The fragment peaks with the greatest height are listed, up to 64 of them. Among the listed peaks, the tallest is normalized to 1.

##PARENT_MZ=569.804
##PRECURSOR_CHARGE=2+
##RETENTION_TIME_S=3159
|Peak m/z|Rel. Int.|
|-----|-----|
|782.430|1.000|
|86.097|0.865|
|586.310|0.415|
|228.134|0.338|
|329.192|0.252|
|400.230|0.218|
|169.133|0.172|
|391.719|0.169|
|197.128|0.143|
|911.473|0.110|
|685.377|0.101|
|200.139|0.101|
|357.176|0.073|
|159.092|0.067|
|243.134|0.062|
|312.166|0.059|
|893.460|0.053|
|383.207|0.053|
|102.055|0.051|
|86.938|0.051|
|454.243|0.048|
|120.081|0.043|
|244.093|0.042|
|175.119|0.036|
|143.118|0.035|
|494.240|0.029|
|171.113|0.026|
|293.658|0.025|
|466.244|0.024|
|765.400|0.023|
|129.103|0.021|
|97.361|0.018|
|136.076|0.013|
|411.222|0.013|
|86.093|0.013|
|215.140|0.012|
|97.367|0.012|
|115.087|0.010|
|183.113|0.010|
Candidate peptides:
1. GGIEPVWAPGR - very strong, 99%
Monoisotopic mass: 1137.5931 Da
Share of listed intensity explained: 94%
Bonds covered: 7 of 10
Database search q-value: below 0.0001
Protein: TonB-dependent receptor (Pden_2610, A1B5A3)
Position in protein: 645-655
Order taken from the database: G1-I3, P9-G10
Fragment matches: 782.43 = y7; 86.10 = imm. L/I; 586.31 = y5; 228.13 = b3; 329.19 = y3; 400.23 = y4; 169.13 = PV-CO internal; 391.72 = y7++; 197.13 = PV internal; 911.47 = y8; 685.38 = y6; 200.14 = a3; 357.18 = b4; 159.09 = imm. W; 243.13 = IE internal; 312.17 = y3-NH3; 893.46 = y8-H2O; 383.21 = y4-NH3; 102.06 = imm. E; 454.24 = PVWA internal; 175.12 = y1; 143.12 = GI-CO internal; 171.11 = GI internal; 293.66 = y5++; 765.40 = y7-NH3; 215.14 = IE-CO internal

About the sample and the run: Origin (species): Paracoccus denitrificans SD1. Sample conditions: material: cells. enzyme=trypsin. Instrument and fragmentation method: Orbitrap Exploris 480, HCD.